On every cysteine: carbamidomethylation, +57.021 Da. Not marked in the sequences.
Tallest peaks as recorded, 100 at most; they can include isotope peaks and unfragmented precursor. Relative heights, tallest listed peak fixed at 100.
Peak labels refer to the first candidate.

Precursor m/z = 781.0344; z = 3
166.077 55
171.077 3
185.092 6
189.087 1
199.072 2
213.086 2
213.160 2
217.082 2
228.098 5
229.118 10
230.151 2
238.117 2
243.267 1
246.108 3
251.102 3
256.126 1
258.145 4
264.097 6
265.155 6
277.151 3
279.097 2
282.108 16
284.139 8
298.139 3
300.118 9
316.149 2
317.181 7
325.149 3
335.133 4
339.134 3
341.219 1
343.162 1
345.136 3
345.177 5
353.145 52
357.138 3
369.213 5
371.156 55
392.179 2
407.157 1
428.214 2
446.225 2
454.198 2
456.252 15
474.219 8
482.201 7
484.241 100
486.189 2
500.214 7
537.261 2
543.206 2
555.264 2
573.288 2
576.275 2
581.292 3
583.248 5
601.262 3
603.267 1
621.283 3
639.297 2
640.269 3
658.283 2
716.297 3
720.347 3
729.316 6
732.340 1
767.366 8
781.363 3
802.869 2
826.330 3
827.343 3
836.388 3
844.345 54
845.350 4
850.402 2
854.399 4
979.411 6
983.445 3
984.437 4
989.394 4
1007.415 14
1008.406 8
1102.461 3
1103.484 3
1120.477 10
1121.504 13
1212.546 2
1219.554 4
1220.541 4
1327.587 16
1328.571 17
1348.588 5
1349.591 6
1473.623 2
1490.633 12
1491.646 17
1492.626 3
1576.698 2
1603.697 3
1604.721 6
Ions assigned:
m/z 265.155: y2 +VF
m/z 639.297: y6
m/z 213.086: b2 +DP
m/z 300.118: b3 +S
m/z 371.156: b4 +A
m/z 484.241: b5 +I
m/z 581.292: b6 +P
m/z 767.366: b7 +W
m/z 854.399: b8 +S
m/z 983.445: b9 +E
m/z 1212.546: b12 +TGA
m/z 1327.587: b13 +D
m/z 1490.633: b14 +Y
m/z 1603.697: b15 +I
m/z 621.283: y6-H2O
m/z 720.347: y7-H2O
m/z 282.108: b3-H2O
m/z 353.145: b4-H2O
m/z 836.388: b8-H2O
m/z 185.092: a2
m/z 343.162: a4
m/z 171.077: internal ST-H2O
m/z 189.087: internal ST
m/z 199.072: internal SE-H2O
m/z 213.160: internal IV
m/z 217.082: internal SE
m/z 228.098: internal STG-H2O
m/z 229.118: internal VE
m/z 246.108: internal STG
m/z 251.102: internal DY-CO
m/z 258.145: internal TGV
m/z 279.097: internal DY
m/z 284.139: internal PW
m/z 298.139: internal VES-H2O
m/z 316.149: internal VES
m/z 345.177: internal STGV
m/z 369.213: internal PSAI
m/z 392.179: internal DYI
m/z 407.157: internal GADY
m/z 500.214: internal PWSE
m/z 601.262: internal PWSET
m/z 658.283: internal PWSETG
m/z 1491.646: b14 iso1
First choice: DPSAIPWSETGADYIVESTGVF (almost certain, 99%)
Modified residues: none | Mass error: +0.7 ppm | Share of listed intensity explained: 53% | Cleavages seen: 14 of 21 | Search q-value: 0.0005 | Protein match: Glyceraldehyde-3-phosphate dehydrogenase (GPD, Q8WZN0) | Neutral mass: 2340.081 Da | Cleavage: one end was not made by the enzyme | Stretches of unproven order: D1-P2, T10-A12, E17-G20, V21-F22

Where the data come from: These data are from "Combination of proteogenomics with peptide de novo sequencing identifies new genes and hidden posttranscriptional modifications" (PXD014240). The sample was taken from Sordaria macrospora. Recorded for this sample: strain: R19027 (wild type); genotype: wild type; genome: PRJNA391581; material: mycelium; time: 7 days; medium: BMM liquid medium; method: trypsin digestion, pH 8. The protein sample was treated with trypsin for digestion.